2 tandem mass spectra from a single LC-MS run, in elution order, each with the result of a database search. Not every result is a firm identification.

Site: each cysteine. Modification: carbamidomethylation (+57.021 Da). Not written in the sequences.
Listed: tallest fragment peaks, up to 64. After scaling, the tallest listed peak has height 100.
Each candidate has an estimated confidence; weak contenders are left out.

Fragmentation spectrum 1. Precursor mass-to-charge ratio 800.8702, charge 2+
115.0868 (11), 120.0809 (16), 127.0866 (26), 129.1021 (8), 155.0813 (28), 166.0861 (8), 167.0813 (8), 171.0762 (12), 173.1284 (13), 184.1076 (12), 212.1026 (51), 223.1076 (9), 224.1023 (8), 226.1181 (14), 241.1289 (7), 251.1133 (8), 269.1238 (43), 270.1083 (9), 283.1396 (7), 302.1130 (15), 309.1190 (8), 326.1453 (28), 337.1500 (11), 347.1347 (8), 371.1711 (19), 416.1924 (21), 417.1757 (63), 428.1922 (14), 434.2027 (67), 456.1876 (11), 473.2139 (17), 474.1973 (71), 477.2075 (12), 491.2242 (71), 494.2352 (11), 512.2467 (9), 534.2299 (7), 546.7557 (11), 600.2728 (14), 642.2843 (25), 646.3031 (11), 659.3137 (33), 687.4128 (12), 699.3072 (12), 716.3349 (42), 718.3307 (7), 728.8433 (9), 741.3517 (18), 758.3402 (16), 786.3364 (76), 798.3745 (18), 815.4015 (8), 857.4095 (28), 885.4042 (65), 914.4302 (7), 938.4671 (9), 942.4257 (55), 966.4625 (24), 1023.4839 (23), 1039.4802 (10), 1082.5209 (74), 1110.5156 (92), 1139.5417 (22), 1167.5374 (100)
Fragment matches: nothing assigned
Rank 1: unidentified

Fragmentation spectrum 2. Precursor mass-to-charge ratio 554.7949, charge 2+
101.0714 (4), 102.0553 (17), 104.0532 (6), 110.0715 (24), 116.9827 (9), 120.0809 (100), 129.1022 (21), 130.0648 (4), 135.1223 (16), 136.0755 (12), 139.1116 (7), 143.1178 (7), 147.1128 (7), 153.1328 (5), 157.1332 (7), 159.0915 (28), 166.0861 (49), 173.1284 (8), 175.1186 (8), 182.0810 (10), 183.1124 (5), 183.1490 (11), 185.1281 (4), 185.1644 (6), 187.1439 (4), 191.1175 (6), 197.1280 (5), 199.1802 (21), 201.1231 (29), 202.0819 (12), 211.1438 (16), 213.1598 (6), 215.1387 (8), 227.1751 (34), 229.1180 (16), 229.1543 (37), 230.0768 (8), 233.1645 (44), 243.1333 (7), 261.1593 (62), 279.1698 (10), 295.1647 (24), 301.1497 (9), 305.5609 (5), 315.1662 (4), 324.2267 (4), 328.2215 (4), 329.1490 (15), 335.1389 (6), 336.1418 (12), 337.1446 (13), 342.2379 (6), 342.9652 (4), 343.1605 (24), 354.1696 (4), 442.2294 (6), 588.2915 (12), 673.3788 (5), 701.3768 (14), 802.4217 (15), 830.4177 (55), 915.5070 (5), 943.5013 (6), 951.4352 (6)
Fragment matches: nothing assigned
Rank 1: not identified

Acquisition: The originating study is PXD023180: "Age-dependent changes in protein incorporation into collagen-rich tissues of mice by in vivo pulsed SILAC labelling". The origin of the sample is Mus musculus. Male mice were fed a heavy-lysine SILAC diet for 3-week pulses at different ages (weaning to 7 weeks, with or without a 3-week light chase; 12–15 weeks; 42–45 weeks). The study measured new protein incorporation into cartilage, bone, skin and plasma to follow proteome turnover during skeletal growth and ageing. The sample: treatment: pulsed SILAC heavy lysine diet. Protein cleavage by trypsin. Peptide fragmentation: HCD.